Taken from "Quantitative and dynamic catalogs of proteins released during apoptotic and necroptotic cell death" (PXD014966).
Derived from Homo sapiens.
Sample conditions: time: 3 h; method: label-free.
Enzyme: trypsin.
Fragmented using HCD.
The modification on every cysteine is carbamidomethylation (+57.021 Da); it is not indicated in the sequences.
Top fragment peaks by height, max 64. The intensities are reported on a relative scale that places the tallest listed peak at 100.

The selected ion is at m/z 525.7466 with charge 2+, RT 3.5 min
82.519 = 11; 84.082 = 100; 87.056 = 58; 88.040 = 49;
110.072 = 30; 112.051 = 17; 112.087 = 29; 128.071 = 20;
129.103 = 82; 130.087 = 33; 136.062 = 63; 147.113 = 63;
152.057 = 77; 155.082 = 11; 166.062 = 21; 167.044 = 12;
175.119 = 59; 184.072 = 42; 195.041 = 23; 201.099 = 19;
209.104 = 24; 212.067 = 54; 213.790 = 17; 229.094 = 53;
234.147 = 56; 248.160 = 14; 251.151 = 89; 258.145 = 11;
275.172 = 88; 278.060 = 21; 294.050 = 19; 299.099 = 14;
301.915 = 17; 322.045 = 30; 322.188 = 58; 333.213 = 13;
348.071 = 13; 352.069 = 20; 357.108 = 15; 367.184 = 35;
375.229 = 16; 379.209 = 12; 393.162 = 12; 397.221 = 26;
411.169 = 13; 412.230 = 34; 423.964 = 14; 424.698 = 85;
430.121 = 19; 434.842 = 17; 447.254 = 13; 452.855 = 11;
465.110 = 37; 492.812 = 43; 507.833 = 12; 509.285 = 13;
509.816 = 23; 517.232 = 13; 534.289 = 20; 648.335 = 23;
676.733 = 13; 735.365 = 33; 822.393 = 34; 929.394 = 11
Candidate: NNSSNSNVSK, probability 99%
Modified residues: none | Molecular formula: C39H67N15O19 | Calculated monoisotopic mass: 1049.4738 Da | Error: +4.6 ppm | Matched intensity: 34% | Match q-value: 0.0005 | Protein: Bromodomain-containing protein 4 (BRD4, O60885) | Protein's organism: Homo sapiens | Neutral mass: 1049.479 Da | Stretches of unproven order: none
Peak annotations: 147.113 y1; 234.147 y2; 333.213 y3; 447.254 y4; 534.289 y5; 648.335 y6; 735.365 y7; 822.393 y8; 229.094 b2; 129.103 y1-H2O; 130.087 y1-NH3; 212.067 b2-NH3; 299.099 b3-NH3; 87.056 a1; 201.099 a2; 517.232 parent-NH3++; 84.082 immonium K-NH3